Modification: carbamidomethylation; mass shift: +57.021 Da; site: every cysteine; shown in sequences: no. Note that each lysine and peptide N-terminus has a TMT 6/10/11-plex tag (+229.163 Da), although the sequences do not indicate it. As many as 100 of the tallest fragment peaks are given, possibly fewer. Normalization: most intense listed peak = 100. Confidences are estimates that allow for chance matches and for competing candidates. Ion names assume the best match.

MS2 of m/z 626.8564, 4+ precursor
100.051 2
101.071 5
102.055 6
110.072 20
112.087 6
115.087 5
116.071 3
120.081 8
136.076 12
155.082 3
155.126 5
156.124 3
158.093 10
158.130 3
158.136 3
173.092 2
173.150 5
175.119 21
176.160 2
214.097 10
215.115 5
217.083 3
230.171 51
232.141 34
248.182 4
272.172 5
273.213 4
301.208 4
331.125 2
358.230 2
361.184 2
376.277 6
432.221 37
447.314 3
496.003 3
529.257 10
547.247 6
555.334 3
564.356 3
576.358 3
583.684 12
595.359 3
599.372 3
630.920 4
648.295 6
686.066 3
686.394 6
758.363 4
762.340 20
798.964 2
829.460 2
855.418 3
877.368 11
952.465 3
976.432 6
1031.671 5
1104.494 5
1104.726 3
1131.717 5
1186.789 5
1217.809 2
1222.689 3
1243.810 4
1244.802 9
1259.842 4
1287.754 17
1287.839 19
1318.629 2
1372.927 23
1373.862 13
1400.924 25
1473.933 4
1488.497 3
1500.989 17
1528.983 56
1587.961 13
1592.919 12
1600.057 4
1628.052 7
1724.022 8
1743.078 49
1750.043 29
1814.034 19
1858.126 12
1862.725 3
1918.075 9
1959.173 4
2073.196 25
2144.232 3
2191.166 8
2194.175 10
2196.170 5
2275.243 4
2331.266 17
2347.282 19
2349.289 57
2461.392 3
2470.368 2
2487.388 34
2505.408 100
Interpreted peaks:
- 175.119: y1+
- 232.141: y2+
- 361.184: y3+
- 432.221: y4+
- 547.247: y5+
- 648.295: y6+
- 762.340: y7+
- 877.368: y8+
- 976.432: y9+
- 1104.494: y10+
- 1318.629: y12+
- 301.208: b1+
- 1186.789: b5+
- 1287.839: b6+
- 1400.924: b7+
- 1528.983: b8+
- 1628.052: b9+
- 1743.078: b10+
- 2073.196: b13+
- 2144.232: b14+
- 158.093: y1-NH3+
- 215.115: y2-NH3+
- 273.213: a1+
- 1259.842: a6+
- 1372.927: a7+
- 1500.989: a8+
- 1600.057: a9+
- 331.125: int. DNT
- 101.071: Q immonium
- 102.055: E immonium
- 112.087: R-NH3 immonium
- 230.171: tag ion
Candidate sequences:
* AKNGKTIQVDNTDAEGR, very strong
Chemical formula: C97[13C]12H185N28[15N]3O35
Monoisotopic mass: 2503.3963 Da
Precursor mass error: +0.1 ppm
Intensity explained: 44%
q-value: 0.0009
From protein: Cytosol aminopeptidase (LAP3, P28838)
Protein's organism: Homo sapiens
Observed mass: 2503.396 Da

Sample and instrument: The material is from Homo sapiens. Sample details: strain: iPSC line with NKX2-1 GFP and SFTPC tdTomato reporters; material: iPSC-derived alveolar epithelial type 2 cells; genotype: doxycycline-inducible KRAS G12D in AAVS1; extract: whole proteome; tmt mix: doxycycline vs vehicle. Digestion was done with trypsin. Data were collected on Q Exactive HF-X. Fragment peaks have been charge-reduced to 1+ wherever their charge could be determined.